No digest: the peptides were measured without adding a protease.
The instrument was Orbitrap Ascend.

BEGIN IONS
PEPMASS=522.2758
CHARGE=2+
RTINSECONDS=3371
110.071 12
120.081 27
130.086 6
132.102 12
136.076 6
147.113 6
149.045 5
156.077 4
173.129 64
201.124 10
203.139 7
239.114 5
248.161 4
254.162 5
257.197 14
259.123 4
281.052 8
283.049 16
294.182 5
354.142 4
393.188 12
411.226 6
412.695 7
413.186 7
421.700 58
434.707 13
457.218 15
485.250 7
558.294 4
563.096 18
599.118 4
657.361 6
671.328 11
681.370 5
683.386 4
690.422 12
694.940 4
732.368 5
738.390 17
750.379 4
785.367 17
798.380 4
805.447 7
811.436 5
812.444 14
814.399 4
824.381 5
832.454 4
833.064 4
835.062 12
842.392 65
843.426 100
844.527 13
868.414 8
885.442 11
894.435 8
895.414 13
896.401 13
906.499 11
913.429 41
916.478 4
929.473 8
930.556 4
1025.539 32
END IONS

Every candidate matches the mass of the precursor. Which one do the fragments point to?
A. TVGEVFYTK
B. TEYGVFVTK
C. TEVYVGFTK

Which one? A, TVGEVFYTK.

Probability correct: 0.99
Labelled peaks:
843.426	y7
173.129	a2
120.081	Imm-F
201.124	b2
136.076	Imm-Y
130.086	y1-NH3
657.361	y5
147.113	y1
411.226	y3
248.161	y2
558.294	y4
Probably co-isolated: HTDPVSIFK (2+, m/z 522.28): b2 239.114, y2 294.182, b3 354.142, y6 690.422, b7 750.379, y7 805.447, y8 906.499